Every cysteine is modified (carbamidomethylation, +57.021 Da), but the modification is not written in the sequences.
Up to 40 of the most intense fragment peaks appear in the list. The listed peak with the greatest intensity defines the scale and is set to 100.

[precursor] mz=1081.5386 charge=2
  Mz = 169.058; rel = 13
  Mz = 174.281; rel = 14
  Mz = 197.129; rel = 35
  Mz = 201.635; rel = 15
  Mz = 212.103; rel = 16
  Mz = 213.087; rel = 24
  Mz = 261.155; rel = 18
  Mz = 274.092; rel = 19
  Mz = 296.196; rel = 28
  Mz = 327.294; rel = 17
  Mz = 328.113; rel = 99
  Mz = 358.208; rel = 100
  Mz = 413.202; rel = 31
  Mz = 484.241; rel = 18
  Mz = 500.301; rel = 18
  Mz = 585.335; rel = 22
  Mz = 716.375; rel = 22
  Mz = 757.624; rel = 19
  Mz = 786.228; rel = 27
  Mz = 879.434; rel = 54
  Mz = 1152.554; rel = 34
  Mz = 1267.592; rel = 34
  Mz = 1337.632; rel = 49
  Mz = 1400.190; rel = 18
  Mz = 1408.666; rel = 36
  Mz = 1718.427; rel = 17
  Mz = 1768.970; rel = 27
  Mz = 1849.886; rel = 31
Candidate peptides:
  LTVPDDLAANCIYMNLPNK (high, 90%)
Modified residues: only the fixed ones
Chemical formula: C94H152N24O30S2
Precursor mass error: +3.6 ppm
Intensity explained: 66%
Backbone bonds with an ion: 8 of 18
Protein: Dimethylarginine dimethylaminohydrolase 1 (DDAH1, A0A671Y2H0)
Species: Sparus aurata
Residues the ladder does not order: L1-L7, A9-N10, C11-I12, N15-L16, N18-K19
Assignments:
b2-H2O: 197.129
int. PN: 212.103
int. PD: 213.087
y2: 261.155
b3-H2O: 296.196
int. PDD: 328.113
y3: 358.208
int. TVPD: 413.202
y5: 585.335
y6: 716.375
y7: 879.434
y9: 1152.554
y11: 1337.632
y12: 1408.666

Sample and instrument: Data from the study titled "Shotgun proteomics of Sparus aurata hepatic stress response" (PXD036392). Organism(s): Sparus aurata. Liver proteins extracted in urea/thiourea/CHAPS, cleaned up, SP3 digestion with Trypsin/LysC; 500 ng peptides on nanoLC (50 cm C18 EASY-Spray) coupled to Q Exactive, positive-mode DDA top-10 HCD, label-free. Proteolytic enzyme: trypsin. The mass spectrometer used for acquisition was Q Exactive.